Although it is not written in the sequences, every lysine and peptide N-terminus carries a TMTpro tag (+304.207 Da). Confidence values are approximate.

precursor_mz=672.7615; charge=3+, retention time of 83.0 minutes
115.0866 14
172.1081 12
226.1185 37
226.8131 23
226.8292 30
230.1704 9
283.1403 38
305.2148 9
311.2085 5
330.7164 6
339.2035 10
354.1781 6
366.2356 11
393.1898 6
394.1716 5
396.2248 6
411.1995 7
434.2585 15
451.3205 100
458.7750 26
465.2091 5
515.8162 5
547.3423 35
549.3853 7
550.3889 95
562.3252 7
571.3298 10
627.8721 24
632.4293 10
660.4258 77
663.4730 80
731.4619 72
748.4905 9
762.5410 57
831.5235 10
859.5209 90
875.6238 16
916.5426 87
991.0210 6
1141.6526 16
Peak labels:
- 451.32: y1
- 550.39: y2
- 663.47: y3
- 762.54: y4
- 875.62: y5
- 434.26: b1
- 547.34: b2
- 660.43: b3
- 731.46: b4
- 859.52: b5
- 916.54: b6
- 1141.65: b8
- 632.43: a3
- 831.52: a5
- 226.12: internal-PQ
- 283.14: internal-QGP
- 339.20: internal-PQI
- 354.18: internal-AQGP
- 396.22: internal-GPQI
- 411.20: internal-QGPQ
- 305.21: cleaved tag
Proposed peptide: ELIAQGPQIVLVK
How sure: 0.99
Modified residues: only the fixed ones
Theoretical neutral mass: 2015.2640 Da
Matched intensity: 80%
Cleavages seen: 11 of 12
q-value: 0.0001

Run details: For digestion, trypsin was used. Tandem mass spectra were obtained on Orbitrap Fusion Lumos.